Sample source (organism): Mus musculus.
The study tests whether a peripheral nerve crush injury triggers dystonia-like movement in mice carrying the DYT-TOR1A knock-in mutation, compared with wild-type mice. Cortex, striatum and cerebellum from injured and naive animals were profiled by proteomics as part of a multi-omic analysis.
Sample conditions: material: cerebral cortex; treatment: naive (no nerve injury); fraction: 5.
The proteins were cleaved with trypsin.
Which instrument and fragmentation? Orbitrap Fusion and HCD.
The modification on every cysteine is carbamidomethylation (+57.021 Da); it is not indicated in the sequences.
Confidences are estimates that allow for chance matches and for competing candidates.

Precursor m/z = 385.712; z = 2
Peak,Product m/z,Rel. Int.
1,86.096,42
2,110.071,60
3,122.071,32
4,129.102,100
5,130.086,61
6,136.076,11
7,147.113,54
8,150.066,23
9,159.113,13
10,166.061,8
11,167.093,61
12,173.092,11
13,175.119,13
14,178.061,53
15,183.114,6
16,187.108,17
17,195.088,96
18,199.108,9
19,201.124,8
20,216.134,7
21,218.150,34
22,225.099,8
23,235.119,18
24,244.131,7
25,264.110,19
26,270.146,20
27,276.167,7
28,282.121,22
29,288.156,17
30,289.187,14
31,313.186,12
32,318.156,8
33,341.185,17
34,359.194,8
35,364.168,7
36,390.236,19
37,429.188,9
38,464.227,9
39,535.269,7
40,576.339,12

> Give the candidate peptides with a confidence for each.
GHSVTAAK (confident)

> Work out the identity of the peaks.
| m/z | ion |
|---|---|
| 129.102 | y1-H2O |
| 195.088 | b2 |
| 167.093 | a2 |
| 130.086 | y1-NH3 |
| 110.071 | immonium H |
| 147.113 | y1 |
| 218.150 | y2 |
| 282.121 | b3 |
| 270.146 | int. SVT-H2O |
| 264.110 | b3-H2O |
| 390.236 | y4 |
| 288.156 | int. SVT |
| 187.108 | y4-NH3(2+) |
| 289.187 | y3 |
| 576.339 | y6 |
| 173.092 | int. TA |
| 464.227 | b5-H2O |
| 201.124 | y2-NH3 |
| 225.099 | int. HS |
| 359.194 | int. SVTA |
| 244.131 | int. TAA |
| 535.269 | b6-H2O |

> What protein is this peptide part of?
Sideroflexin-3 (Sfxn3, Q91V61), residues 215 to 222.

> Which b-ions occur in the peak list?
b2 and b3.

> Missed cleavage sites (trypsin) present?
No.